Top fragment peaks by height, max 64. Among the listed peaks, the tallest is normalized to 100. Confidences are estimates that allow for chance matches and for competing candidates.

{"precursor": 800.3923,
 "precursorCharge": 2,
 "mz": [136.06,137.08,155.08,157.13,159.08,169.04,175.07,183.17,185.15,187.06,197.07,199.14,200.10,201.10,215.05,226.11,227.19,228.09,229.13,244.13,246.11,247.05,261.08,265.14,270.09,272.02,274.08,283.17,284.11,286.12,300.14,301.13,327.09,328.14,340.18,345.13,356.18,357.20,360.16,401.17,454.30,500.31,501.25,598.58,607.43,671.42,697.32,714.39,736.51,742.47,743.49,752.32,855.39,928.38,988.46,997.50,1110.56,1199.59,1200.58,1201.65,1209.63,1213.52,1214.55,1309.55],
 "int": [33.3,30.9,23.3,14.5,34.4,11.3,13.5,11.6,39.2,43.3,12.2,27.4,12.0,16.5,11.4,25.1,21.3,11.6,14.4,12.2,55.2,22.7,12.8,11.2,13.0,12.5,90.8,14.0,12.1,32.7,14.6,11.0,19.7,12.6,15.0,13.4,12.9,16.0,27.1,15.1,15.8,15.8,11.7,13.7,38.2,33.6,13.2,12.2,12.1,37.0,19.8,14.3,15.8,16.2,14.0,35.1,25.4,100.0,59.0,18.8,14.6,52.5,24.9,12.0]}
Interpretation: SWLPQNC(+57.02)TLVDMK(+8.01) (99%)
Mods: carbamidomethylation on C7 and a heavy SILAC label on K13; Precursor error: +1.5 ppm; Intensity explained: 40%; Cleavages seen: 8 of 12; Neutral mass: 1598.770 Da; Residues the ladder does not order: S1-W2, P4-Q5, N6-C7, T8-L9
Peak assignments: 155.08 [y1 +K(+8.01)] | 286.12 [y2 +M] | 401.17 [y3 +D] | 500.31 [y4 +V] | 714.39 [y6 +TL] | 988.46 [y8 +NC(+57.02)] | 1213.52 [y10 +PQ] | 607.43 [y10 2+] | 274.08 [b2 +SW] | 1199.59 [b10] | 697.32 [y6-NH3] | 1309.55 [y11-NH3] | 246.11 [a2] | 159.08 [W immonium] | 1200.58 [b10 iso1] | 1214.55 [y10 iso1]

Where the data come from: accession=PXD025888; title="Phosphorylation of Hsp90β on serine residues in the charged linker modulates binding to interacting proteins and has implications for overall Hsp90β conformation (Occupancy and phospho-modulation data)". Species: Homo sapiens. Spectra were acquired on Orbitrap Fusion. Fragment m/z values are accurate only to about 0.5.